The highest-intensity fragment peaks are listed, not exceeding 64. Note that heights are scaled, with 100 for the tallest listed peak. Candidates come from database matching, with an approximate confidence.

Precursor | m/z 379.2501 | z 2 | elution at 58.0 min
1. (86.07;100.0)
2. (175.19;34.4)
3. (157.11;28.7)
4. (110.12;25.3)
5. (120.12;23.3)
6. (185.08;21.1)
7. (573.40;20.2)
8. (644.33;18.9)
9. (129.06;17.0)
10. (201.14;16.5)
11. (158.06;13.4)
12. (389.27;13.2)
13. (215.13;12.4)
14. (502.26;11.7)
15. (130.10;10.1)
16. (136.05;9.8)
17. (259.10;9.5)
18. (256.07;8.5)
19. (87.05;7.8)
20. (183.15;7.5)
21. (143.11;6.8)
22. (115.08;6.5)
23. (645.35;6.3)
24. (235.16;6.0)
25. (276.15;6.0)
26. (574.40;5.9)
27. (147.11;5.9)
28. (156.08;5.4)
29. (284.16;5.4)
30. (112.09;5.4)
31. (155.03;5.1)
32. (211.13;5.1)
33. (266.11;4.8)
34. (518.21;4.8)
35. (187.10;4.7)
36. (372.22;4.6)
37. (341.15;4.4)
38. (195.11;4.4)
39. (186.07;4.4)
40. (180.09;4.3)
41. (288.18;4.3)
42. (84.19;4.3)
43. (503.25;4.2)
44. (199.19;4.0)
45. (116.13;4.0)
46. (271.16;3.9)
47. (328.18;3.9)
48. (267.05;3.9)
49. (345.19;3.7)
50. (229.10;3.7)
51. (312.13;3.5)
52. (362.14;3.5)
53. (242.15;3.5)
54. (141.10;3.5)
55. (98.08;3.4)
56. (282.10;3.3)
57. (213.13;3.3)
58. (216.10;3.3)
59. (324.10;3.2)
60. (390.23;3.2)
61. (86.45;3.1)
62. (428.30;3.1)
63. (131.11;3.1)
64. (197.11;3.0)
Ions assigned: {"a2 or y1-H2O": 157.11, "y1": 175.19, "b2": 185.08, "b3": 256.07, "y2-NH3": 259.10, "y2": 276.15, "y3-NH3": 372.22, "y3": 389.27, "y3+i": 390.23, "y4": 502.26, "y4+i": 503.25, "y5": 573.40, "y5+i": 574.40, "y6": 644.33, "y6+i": 645.35}
Likeliest peptide: LAALITR - near certain, 99%
Monoisotopic mass: 756.4858 Da | Mass error: -0.2 ppm | Share of listed intensity explained: 33% | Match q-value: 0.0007 | Measured neutral mass: 756.486 Da | Stretches of unproven order: none

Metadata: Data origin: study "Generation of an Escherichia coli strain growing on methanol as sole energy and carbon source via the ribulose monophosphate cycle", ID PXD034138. The sample originates from Escherichia coli. The sample: material: cells. Proteins were digested with trypsin. Recorded on Orbitrap Fusion Lumos. Expect fragment mass errors of up to 0.5 m/z.